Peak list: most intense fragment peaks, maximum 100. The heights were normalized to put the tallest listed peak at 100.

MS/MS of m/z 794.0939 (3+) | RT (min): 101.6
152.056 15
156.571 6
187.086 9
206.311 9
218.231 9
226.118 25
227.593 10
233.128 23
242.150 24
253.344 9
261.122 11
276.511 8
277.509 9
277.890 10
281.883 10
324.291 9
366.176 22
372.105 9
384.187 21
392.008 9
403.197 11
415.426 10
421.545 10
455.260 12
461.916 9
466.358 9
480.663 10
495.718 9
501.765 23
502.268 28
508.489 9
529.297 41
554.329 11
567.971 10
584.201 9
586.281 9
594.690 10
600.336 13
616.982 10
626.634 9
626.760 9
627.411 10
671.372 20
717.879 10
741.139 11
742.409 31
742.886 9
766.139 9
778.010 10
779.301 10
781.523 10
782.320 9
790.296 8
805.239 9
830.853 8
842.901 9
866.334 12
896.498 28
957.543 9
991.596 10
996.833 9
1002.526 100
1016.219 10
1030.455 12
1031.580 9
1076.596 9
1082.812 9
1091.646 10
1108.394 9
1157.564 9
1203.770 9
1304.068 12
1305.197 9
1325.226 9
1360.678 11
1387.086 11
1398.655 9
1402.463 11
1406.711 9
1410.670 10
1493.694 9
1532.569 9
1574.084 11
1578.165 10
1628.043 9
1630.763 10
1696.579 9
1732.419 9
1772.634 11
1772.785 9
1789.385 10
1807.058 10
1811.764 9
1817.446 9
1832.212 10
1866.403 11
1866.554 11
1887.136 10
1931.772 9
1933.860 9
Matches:
#1 LQVAAAGWVPQSAVPYAAAPGEVK (confidence 0.90)
Elemental formula: C110H170N28O31
Calculated mass: 2379.2587 Da
Precursor mass error: +0.5 ppm
Order not fixed by the main ion series: L1-Q2, V3-A6, G7-V9, P10-V14, P15-Y16, P20-K24
Fragment assignments: 1002.526 = y10, 529.297 = y5, 742.409 = y8, 502.268 = y10++ isotope, 896.498 = b9, 226.118 = APG internal, 242.150 = b2, 501.765 = y10++, 384.187 = PQSA internal, 671.372 = y7, 600.336 = y6, 554.329 = b6, 403.197 = PYAA internal, 742.886 = y15++

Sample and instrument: organism=Chlamydomonas reinhardtii. The sample: material: soluble secretome of mating gametes; extract: SDS-PAGE gel slice, tryptic digest. Proteolysis was carried out with trypsin. For these measurements the instrument was Orbitrap Fusion.